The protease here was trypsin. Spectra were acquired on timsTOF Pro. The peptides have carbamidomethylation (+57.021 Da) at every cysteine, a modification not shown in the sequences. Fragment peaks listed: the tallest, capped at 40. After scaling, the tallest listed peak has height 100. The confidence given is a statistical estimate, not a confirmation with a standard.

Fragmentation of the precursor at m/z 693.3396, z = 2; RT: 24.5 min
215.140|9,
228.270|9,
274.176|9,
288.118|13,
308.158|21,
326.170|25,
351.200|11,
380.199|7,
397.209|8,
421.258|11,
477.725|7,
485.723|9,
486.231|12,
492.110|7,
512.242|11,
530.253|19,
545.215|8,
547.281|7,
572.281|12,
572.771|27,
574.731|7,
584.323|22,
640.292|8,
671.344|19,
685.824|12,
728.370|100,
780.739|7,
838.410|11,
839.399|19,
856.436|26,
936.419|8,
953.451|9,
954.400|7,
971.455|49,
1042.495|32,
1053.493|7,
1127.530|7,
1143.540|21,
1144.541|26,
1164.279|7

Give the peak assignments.
| m/z | ion |
|---|---|
| 421.26 | y(3) |
| 584.32 | y(4) |
| 671.34 | y(5) |
| 728.37 | y(6) |
| 856.44 | y(7) |
| 971.46 | y(8) |
| 486.23 | y(8)++ |
| 1042.50 | y(9) |
| 1143.54 | y(10) |
| 572.28 | y(10)++ |
| 530.25 | b(5) |
| 838.41 | y(7)-H2O |
| 839.40 | y(7)-NH3 |
| 953.45 | y(8)-H2O |
| 477.73 | y(8)-NH3++ |
| 326.17 | b(3)-H2O |
| 397.21 | b(4)-H2O |
| 512.24 | b(5)-H2O |
| 640.29 | b(6)-H2O |
| 215.14 | a(2) |
| 288.12 | TAD internal |
| 1144.54 | y(10) isotope |

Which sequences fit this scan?
EITADQGSYFVR
Reliability: very strong, 99%

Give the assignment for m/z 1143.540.
Ion: y(10). m/z: 1143.540. Corresponds to the last 10 residues (TADQGSYFVR), charge 1+.

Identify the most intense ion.
The ion y(6) gives the peak at m/z 728.370; it corresponds to the last 6 residues (GSYFVR), charge 1+.

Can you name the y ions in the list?
y3, y4, y5, y6, y7, y8, y9 and y10.

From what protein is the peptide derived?
Uncharacterized protein (PLIN4, A0AC11D8H5), residues 1113 to 1124 (other genes whose proteins hold it: 1).